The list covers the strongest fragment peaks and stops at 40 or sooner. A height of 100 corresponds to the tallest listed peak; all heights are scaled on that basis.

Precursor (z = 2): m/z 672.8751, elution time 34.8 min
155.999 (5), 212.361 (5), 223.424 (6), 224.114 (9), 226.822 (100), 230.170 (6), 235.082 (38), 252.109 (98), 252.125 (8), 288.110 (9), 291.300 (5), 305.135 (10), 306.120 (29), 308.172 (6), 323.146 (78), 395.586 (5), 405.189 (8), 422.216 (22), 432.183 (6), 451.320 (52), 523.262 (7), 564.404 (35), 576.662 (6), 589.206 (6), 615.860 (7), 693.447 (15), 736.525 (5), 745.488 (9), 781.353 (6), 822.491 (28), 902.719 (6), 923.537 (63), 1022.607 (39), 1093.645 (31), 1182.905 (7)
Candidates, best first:
1. NHAVTEEIK[TMTpro] (0.99)
PTMs: a TMTpro tag on K9; Mass error: -1.0 ppm; Share of listed intensity explained: 75%; Bonds covered: 8 of 8; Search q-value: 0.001; Observed mass: 1343.736 Da; Order taken from the database: none
Identified fragments: 451.320 [y1], 564.404 [y2], 693.447 [y3], 822.491 [y4], 923.537 [y5], 1022.607 [y6], 1093.645 [y7], 615.860 [y8++], 252.109 [b2], 323.146 [b3], 422.216 [b4], 523.262 [b5], 781.353 [b7], 235.082 [b2-NH3], 305.135 [b3-H2O], 306.120 [b3-NH3], 405.189 [b4-NH3], 224.114 [a2], 308.172 [int HAV]

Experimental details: The peptides result from digestion with trypsin. Spectra were acquired on Orbitrap Fusion Lumos.